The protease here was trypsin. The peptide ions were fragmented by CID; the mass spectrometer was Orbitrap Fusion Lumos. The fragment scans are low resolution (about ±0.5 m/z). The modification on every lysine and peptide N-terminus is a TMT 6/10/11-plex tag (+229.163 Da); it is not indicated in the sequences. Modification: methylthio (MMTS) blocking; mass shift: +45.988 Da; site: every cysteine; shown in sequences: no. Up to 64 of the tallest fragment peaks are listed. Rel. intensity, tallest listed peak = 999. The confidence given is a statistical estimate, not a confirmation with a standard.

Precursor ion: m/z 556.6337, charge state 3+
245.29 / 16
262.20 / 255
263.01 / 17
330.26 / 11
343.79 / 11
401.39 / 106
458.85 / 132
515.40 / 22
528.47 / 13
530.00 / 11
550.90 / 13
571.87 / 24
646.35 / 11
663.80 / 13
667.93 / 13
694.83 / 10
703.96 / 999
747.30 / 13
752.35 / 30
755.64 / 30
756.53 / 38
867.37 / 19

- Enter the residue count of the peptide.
  The peptide has 10 residues.

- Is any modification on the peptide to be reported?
  None.

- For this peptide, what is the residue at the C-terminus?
  R, arginine.

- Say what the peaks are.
  262.20	y2
401.39	b3^2
458.85	b4^2
515.40	b5^2
571.87	b6^2
703.96	b8^2
752.35	y6
867.37	y7

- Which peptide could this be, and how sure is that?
  KVDDIICDSR
ID confidence: 99%

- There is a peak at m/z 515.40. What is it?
  Identity of m/z 515.40: b5^2 - the first 5 residues (KVDDI), charge 2+.

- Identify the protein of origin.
  Laminin subunit beta-1 (LAMB1, P07942), residues 184 to 193.